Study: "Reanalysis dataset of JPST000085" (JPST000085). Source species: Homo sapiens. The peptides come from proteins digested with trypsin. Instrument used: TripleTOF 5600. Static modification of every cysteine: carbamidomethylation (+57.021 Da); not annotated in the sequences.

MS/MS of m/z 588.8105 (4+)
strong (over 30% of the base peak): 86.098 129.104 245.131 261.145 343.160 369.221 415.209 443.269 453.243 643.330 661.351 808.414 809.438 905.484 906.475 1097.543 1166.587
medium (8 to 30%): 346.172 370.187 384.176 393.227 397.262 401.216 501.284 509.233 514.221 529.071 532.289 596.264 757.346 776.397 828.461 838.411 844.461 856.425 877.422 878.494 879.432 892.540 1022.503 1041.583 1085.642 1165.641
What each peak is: 661.351 is y6 | 808.414 is y7 +F | 905.484 is y8 +P | 453.243 is y8²⁺ | 343.160 is b3 +NVE | 643.330 is y6-H2O | 757.346 is b7-H2O | 856.425 is b8-H2O | 86.098 is Imm-L/I
Match: NVEPFTSVLSLPYPFASEINK - 60%
Precursor neutral mass: 2351.213 Da